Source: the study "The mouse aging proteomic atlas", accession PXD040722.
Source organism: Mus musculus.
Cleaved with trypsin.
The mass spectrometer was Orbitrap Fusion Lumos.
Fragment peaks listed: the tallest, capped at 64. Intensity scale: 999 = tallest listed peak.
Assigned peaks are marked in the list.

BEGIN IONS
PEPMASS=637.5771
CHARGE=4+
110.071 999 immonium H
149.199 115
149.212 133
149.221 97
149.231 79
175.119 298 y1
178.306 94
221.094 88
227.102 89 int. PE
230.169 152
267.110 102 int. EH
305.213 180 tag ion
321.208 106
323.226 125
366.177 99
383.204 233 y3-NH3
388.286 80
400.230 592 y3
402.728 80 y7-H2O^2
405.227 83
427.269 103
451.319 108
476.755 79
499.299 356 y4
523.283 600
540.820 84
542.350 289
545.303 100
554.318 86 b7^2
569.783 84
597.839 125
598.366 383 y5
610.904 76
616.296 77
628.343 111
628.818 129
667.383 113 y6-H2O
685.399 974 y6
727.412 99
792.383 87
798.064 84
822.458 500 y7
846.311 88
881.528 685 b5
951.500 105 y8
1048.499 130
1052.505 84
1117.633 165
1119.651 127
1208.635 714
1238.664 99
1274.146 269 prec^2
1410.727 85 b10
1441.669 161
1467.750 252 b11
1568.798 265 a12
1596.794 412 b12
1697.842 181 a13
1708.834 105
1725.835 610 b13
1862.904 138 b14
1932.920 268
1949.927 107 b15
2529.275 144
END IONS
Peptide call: (+304.21)-RSPVHPESSEGEEHSVVPQR [0.99]
Modifications: a TMTpro tag on the N-terminus
Elemental formula: C101[13C]7H172N32[15N]2O37
Precursor error: -0.2 ppm
Explained intensity: 59%
Bonds covered: 11 of 19
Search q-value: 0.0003
Stretches of unproven order: R1-H5, P6-E7, S8-E10, P18-Q19